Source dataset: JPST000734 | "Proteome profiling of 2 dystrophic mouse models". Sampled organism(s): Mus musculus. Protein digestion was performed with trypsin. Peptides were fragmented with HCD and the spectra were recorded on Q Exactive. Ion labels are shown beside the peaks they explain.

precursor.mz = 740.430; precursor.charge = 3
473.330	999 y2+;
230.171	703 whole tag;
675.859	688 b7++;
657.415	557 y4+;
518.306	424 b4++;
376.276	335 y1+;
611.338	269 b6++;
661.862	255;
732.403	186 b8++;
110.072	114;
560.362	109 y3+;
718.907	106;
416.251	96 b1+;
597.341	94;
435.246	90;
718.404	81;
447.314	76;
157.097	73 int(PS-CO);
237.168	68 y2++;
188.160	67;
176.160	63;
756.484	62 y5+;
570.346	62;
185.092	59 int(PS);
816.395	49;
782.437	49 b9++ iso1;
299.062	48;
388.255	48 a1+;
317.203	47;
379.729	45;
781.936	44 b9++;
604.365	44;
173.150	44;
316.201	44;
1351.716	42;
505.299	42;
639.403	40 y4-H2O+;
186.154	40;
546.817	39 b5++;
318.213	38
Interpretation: [+229.1629]-WFK[+229.1629]DGEEIVPSPK[+229.1629]
Reliability: 0.99
Modified residues: a TMT 6/10/11-plex tag on the N-terminus, a TMT 6/10/11-plex tag on K3 and a TMT 6/10/11-plex tag on K13; Molecular formula: C96[13C]12H166N19[15N]3O27; Calculated monoisotopic mass: 2218.2606 Da; Bonds covered: 10 of 12; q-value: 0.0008; Organism: Mus musculus; Observed mass: 2218.268 Da